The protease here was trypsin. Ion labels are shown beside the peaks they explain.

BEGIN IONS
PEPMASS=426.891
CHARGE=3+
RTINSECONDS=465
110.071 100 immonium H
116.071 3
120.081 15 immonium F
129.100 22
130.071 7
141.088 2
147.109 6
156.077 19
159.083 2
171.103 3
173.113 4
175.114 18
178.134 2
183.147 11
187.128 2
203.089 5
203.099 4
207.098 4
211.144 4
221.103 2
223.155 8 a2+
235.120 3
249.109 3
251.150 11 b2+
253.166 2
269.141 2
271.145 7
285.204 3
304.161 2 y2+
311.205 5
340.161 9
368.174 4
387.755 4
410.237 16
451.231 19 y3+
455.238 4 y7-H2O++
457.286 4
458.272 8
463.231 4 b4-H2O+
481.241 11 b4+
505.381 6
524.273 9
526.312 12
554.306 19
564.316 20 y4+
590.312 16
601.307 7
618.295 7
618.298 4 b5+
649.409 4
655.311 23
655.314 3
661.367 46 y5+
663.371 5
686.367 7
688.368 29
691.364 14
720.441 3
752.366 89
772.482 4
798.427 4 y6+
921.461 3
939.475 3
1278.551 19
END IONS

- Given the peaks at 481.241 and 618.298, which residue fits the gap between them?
  The residue mass of histidine (H) is 137.059, which matches the gap of 137.057.

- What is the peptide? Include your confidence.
  1. HLTEHPLFER [almost certain]

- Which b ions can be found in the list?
  b2, b4 and b5.

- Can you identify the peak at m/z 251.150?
  It is b2+ at m/z 251.150: the first 2 residues (HL), charge 1+.

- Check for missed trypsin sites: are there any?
  Count: 0.

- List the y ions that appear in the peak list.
  y2, y3, y4, y5 and y6.